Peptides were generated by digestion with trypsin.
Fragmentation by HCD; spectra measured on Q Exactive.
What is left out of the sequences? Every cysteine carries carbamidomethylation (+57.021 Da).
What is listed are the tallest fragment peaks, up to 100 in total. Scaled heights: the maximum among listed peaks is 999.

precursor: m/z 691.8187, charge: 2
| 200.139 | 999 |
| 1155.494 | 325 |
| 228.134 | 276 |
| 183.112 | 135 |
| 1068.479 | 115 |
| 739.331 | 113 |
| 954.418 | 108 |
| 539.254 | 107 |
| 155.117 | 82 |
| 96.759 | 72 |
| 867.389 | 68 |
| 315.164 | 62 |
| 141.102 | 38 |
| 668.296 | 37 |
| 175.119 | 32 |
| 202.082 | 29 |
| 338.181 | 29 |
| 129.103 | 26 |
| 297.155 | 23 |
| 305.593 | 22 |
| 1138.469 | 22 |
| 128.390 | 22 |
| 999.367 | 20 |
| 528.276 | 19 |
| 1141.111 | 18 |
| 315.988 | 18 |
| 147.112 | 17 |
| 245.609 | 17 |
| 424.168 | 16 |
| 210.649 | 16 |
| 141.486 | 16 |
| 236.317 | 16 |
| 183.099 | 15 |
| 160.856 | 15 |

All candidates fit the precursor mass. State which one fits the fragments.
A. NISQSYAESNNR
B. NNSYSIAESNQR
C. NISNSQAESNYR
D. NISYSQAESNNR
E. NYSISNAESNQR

Select C (NISNSQAESNYR). Matched b and y ions stand at 5 for A, 1 for B, 11 for C, 5 for D and 1 for E.

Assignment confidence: 0.99
Ions assigned:
175.119 y1
338.181 y2
539.254 y4
668.296 y5
739.331 y6
867.389 y7
954.418 y8
1068.479 y9
1155.494 y10
228.134 b2
315.164 b3
1138.469 y10-NH3
297.155 b3-H2O
200.139 a2
202.082 int. SN